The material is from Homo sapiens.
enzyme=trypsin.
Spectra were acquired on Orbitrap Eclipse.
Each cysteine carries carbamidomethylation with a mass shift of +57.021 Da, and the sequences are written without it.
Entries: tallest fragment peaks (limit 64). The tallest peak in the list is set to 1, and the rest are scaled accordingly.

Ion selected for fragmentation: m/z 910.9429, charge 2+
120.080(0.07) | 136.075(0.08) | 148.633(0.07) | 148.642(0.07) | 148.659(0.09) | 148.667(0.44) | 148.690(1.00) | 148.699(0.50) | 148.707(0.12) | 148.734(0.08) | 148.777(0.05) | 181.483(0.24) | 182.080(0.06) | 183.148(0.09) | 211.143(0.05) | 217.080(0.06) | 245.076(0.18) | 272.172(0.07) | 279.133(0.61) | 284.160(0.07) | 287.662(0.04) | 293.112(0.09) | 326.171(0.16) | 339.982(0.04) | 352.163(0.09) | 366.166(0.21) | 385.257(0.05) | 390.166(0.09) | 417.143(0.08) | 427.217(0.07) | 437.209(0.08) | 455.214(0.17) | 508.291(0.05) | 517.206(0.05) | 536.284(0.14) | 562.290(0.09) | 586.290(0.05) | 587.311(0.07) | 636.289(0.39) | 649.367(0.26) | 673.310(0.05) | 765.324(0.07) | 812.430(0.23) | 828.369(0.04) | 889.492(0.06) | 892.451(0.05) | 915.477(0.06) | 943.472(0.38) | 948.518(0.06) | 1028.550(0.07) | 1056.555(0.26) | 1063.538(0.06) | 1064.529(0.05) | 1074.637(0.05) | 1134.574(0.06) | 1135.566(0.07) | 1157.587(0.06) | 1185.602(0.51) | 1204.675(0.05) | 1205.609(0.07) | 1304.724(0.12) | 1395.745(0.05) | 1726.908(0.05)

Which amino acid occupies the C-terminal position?
Residue: tyrosine (Y).

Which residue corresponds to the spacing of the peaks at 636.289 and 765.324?
The separation is 129.035, consistent with glutamate (E) at residue mass 129.043.

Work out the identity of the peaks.
y1 +Y at 182.080 | y5 at 636.289 | y6 +E at 765.324 | b4 at 437.209 | b5 +V at 536.284 | b6 +I at 649.367 | b7 +Y at 812.430 | b8 +M at 943.472 | b9 +I at 1056.555 | b10 +E at 1185.602 | b12 +PI at 1395.745 | y2-H2O at 293.112 | a5 at 508.291 | a8 at 915.477 | internal-PID at 326.171 | internal-EPID at 455.214 | immonium Y at 136.075

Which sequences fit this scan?
  HGLEVIYMIEPIDEY (confidence 99%)

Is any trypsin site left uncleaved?
No missed cleavages.

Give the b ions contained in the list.
b4, b5, b6, b7, b8, b9, b10 and b12.

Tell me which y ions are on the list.
y1, y5 and y6.

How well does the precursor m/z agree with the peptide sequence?
Expected m/z 910.9424; deviation +0.6 ppm.